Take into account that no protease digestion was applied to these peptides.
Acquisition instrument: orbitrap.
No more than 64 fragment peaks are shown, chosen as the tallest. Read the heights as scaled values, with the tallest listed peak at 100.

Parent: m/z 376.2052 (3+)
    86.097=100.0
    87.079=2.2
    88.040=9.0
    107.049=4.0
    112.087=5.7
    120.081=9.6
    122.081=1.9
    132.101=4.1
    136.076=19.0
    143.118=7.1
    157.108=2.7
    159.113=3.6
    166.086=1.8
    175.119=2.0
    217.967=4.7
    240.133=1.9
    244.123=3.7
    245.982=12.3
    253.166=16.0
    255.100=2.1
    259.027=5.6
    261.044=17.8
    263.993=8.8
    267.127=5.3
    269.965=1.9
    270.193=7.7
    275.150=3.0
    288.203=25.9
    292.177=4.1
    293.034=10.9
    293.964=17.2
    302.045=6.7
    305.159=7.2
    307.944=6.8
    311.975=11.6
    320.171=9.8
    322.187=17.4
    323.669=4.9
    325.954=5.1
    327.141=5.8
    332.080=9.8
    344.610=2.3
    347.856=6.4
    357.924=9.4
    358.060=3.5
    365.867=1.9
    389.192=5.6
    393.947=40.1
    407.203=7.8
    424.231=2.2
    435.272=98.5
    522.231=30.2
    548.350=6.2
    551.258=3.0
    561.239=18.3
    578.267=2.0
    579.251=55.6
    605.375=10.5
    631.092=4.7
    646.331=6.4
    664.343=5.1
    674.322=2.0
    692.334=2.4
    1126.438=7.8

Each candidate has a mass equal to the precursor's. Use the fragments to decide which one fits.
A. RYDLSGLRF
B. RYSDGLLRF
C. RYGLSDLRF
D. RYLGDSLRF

B, which is RYSDGLLRF.

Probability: 99%
Peak labels: 86.097 -> L/I immonium; 88.040 -> D immonium; 112.087 -> R-NH3 immonium; 120.081 -> F immonium; 136.076 -> Y immonium; 166.086 -> y1; 270.193 -> internal LR; 292.177 -> a2; 305.159 -> y2-NH3; 320.171 -> b2; 322.187 -> y2; 389.192 -> b3-H2O; 407.203 -> b3; 435.272 -> y3; 522.231 -> b4; 548.350 -> y4; 551.258 -> a5; 561.239 -> b5-H2O; 579.251 -> b5; 605.375 -> y5; 664.343 -> a6; 674.322 -> b6-H2O; 692.334 -> b6